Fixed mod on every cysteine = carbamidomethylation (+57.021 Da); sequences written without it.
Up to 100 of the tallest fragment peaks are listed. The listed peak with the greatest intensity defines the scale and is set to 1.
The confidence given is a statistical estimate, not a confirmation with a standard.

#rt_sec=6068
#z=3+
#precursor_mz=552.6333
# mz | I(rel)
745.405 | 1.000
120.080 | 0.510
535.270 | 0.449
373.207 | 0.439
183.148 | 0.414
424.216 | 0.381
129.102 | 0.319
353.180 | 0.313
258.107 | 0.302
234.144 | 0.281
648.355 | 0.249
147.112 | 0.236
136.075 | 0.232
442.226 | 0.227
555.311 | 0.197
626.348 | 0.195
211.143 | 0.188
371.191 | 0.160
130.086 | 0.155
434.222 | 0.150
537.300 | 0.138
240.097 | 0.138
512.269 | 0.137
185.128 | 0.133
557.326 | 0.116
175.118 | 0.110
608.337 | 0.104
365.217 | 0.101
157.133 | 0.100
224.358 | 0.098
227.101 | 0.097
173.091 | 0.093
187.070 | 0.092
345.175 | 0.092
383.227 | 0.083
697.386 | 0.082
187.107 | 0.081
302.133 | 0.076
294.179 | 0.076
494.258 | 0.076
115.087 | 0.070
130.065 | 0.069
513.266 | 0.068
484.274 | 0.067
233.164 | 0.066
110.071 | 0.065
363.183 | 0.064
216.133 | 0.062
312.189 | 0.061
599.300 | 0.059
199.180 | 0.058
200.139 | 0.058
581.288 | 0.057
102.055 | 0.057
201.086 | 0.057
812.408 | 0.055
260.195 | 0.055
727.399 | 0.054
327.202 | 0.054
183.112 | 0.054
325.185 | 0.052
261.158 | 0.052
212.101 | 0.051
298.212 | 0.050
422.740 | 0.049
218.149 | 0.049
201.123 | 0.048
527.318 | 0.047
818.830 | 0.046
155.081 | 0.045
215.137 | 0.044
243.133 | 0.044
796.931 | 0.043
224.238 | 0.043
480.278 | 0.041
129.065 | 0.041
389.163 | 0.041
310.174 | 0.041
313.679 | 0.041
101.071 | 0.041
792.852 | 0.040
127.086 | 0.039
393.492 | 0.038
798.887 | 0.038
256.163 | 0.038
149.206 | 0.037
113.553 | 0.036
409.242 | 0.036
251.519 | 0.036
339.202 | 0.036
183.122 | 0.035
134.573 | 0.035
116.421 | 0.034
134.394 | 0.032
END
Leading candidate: EQLALAADVPLTAESK
Est. probability: 99%
Molecular formula: C72H122N18O26 | Mass error: +0.2 ppm | Protein: Acyl carrier protein 4, chloroplastic (ACP4, Q9SW21) | Residues the ladder does not order: E1-Q2
Marked peaks: 147.11 is y1, 234.14 is y2, 363.18 is y3, 434.22 is y4, 535.27 is y5, 648.36 is y6, 745.41 is y7, 373.21 is y7(2+), 422.74 is y8(2+), 258.11 is b2, 371.19 is b3, 442.23 is b4, 555.31 is b5, 626.35 is b6, 697.39 is b7, 812.41 is b8, 129.10 is y1-H2O, 130.09 is y1-NH3, 216.13 is y2-H2O, 345.18 is y3-H2O, 173.09 is y3-H2O(2+), 727.40 is y7-H2O, 240.10 is b2-H2O, 353.18 is b3-H2O, 424.22 is b4-H2O, 537.30 is b5-H2O, 608.34 is b6-H2O, 102.06 is a1, 527.32 is a5, 157.13 is int LA-CO, 183.15 is int PL-CO, 185.13 is int LA, 187.07 is int AD, 201.09 is int AE, 211.14 is int PL, 215.14 is int LT, 256.16 is int ALA, 294.18 is int PLT-H2O, 298.21 is int LAL, 302.13 is int TAE, 312.19 is int PLT, 327.20 is int ALAA, 383.23 is int PLTA, 389.16 is int TAES, 512.27 is int PLTAE, 599.30 is int PLTAES, 101.07 is Imm-Q

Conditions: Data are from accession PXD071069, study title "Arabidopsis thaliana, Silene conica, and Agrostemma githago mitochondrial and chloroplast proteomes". The sample: organism: Arabidopsis thaliana; strain: Col-0; material: purified chloroplasts from rosette leaves; time: about 9 weeks after sowing; medium: potting mix, short day (10 h light); extract: PreOmics iST lysis, S-trap tryptic digest. enzyme=trypsin. Mass spectrometer: Q Exactive HF. Fragmentation method: HCD.